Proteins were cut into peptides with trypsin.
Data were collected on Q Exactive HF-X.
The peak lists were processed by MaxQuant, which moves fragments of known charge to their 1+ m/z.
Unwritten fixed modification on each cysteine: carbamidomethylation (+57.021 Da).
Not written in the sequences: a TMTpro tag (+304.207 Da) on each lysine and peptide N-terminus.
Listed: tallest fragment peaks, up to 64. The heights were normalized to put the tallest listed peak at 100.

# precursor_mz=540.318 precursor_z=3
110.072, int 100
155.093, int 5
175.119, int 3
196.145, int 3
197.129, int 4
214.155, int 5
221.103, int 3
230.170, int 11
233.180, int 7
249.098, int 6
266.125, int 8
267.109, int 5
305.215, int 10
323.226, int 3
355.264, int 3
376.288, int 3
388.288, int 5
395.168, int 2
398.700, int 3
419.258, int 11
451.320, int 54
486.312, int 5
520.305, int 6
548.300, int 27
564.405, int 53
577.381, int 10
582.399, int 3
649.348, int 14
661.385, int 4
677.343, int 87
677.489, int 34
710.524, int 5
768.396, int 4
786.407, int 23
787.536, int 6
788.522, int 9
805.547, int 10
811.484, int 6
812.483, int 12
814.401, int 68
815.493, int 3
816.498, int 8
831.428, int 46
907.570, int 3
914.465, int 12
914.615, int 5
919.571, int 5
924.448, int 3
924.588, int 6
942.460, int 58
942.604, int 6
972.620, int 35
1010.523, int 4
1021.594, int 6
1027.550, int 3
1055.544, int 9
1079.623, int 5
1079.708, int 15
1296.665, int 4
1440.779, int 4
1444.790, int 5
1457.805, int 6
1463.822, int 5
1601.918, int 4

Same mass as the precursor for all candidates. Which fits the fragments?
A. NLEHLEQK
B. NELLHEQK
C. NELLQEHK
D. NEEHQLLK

Option D. b and y ions matched: 3 for A, 4 for B, 4 for C and 11 for D.

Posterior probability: 0.99
Annotation: imm(H) (110.07), b3 (677.34), b4 (814.40), b5 (942.46), y1 (451.32), y2 (564.41), y3 (677.49), b2 (548.30), a4 (786.41), a3 (649.35), a5 (914.47), b1 (419.26), cleaved tag (305.22), y4 (805.55), b6 (1055.54), y4-17 (788.52), internal-HQ (266.13), y4-18 (787.54), internal-EH-18 (249.10), a2 (520.31), y5 (942.60), internal-EH (267.11), b5-18 (924.45), a6 (1027.55), b4-18^2 (398.70), internal-EHQ (395.17)